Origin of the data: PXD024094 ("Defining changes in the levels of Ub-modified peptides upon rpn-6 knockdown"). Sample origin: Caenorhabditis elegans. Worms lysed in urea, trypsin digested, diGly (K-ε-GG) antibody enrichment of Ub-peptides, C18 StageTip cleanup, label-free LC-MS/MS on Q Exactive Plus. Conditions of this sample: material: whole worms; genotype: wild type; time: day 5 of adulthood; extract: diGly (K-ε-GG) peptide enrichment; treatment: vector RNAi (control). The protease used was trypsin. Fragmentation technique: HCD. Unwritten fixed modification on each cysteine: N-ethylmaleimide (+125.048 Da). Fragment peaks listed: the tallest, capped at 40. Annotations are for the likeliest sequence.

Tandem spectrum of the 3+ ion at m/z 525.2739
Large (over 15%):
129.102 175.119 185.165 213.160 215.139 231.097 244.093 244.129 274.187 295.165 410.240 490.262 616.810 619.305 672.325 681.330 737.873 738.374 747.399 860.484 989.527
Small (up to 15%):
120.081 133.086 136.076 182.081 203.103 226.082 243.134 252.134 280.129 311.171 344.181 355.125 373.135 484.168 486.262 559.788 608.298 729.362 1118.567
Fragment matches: 175.119 (y1+); 185.165 (a2+); 213.160 (b2+); 215.139 (internal LE-CO); 226.082 (internal EN-H2O); 243.134 (internal LE); 244.093 (internal EN); 274.187 (y2+); 355.125 (internal ENE-H2O); 373.135 (internal ENE); 486.262 (y8-H2O++); 490.262 (y4+); 559.788 (y9++); 608.298 (y10-NH3++); 616.810 (y10++); 619.305 (y5+); 672.325 (y11-H2O++); 681.330 (y11++); 729.362 (y12-NH3++); 737.873 (y12++); 738.374 (y12++ iso1); 747.399 (y6+); 860.484 (y7+); 989.527 (y8+); 1118.567 (y9+)
Leading candidate: VLENEELKESEVR 0.99
Theoretical neutral mass: 1572.7995 Da
Error: +0.2 ppm
Explained intensity: 76%
Bonds covered: 11 of 12
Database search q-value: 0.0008
Source protein: Vitellogenin-2 (vit-2, P05690)
Protein positions: 244-256
Measured neutral mass: 1572.800 Da